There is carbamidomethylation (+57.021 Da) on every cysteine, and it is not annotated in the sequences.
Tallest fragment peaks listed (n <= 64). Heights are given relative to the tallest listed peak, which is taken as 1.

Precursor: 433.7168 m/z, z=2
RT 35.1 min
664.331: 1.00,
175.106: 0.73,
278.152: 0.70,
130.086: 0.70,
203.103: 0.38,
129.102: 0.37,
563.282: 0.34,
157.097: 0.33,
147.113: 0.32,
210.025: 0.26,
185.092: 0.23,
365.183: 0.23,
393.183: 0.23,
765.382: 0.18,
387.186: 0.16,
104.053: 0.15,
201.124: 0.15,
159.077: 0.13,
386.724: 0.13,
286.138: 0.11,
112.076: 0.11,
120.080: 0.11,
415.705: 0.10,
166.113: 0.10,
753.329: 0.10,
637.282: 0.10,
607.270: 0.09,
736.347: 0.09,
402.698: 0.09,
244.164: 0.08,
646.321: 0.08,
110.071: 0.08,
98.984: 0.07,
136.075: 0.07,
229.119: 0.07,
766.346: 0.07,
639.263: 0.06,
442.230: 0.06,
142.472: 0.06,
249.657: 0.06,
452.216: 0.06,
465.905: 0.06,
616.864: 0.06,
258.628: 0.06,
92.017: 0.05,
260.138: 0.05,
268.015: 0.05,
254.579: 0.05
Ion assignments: [(664.331, "y6+"), (175.106, "a2+"), (278.152, "y2+"), (130.086, "y1-NH3+"), (203.103, "b2+"), (129.102, "y1-H2O+"), (563.282, "y5+"), (147.113, "y1+"), (185.092, "b2-H2O+"), (393.183, "y3+"), (765.382, "y7+"), (387.186, "int TGLD"), (104.053, "imm(M)"), (201.124, "int LD-CO"), (159.077, "int TG"), (286.138, "b3-H2O+"), (646.321, "y6-H2O+"), (229.119, "int LD")]
Ranked matches:
  TTTGLDMK - 99%
Theoretical neutral mass: 865.4215 Da
Mass error: -2.8 ppm
Matched intensity: 68%
Backbone bonds with an ion: 6 of 7
Source protein: T-complex protein 1 subunit beta (Cct2, G3HZ42)
Position in protein: 474-481
Neutral mass: 865.419 Da
Residues whose order the peaks leave open: G4-L5

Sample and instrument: The sample material stems from Cricetulus griseus. Conditions of this sample: strain: CHO-K1 (monoclonal antibody producing); material: cells; medium: SFM-II; treatment: 37 °C (no shift). Peptides were generated by digestion with trypsin. Run on Orbitrap Eclipse, fragmented with HCD.